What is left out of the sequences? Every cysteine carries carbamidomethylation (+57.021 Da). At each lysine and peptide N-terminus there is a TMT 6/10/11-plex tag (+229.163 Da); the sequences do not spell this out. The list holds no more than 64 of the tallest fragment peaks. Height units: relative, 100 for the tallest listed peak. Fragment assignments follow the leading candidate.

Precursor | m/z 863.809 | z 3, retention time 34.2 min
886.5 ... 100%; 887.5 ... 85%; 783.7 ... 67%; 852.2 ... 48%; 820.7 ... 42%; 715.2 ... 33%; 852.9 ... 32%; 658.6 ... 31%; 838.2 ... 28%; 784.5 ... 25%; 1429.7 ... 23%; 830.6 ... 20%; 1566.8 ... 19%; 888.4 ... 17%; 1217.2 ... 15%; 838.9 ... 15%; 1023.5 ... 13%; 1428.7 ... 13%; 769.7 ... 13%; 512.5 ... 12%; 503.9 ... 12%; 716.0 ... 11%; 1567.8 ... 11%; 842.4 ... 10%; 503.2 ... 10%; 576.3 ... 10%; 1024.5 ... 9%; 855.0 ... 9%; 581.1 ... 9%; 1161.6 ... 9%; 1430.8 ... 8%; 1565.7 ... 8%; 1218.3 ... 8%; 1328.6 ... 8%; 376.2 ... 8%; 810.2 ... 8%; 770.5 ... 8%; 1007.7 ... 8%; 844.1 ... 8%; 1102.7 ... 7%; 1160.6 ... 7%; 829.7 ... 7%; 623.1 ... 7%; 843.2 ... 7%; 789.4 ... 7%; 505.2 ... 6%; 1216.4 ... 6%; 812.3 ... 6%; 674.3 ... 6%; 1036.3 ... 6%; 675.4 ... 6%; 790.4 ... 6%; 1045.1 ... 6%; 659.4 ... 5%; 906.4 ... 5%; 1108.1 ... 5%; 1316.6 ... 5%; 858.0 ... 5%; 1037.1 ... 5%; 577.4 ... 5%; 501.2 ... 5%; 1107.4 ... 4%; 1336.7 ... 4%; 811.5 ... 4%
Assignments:
| m/z | ion |
|---|---|
| 376.2 | y1 |
| 505.2 | y2 |
| 576.3 | y3 |
| 789.4 | y5 |
| 886.5 | y6 |
| 1023.5 | y7 |
| 512.5 | y7++ |
| 1160.6 | y8 |
| 581.1 | y8++ |
| 842.4 | y14++ |
| 501.2 | b2 |
| 906.4 | b5 |
| 623.1 | b9++ |
| 658.6 | b10++ |
| 1428.7 | b11 |
| 715.2 | b11++ |
| 1565.7 | b12 |
| 783.7 | b12++ |
| 852.2 | b13++ |
| 1107.4 | b18++ |
| 577.4 | y3 isotope |
| 1024.5 | y7 isotope |
Proposed peptides:
- RDQNYPGAIAIHHPNVAEK with an M+1 precursor [30%]
- RDQN[+0.9840]YPGAIAIHHPNVAEK [20%]
- RDQ[+0.9840]NYPGAIAIHHPNVAEK [10%]
Measured neutral mass: 2588.405 Da (M+1 peak)

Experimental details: Organism(s): Homo sapiens. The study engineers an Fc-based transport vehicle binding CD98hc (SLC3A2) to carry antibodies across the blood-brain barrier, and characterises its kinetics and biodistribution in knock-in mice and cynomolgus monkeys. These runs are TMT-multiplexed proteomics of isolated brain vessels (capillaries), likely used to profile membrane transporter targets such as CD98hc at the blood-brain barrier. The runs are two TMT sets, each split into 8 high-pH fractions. Digestion protease: trypsin. Mass spectrometer Orbitrap Fusion, fragmentation CID. Expect fragment mass errors of up to 0.5 m/z.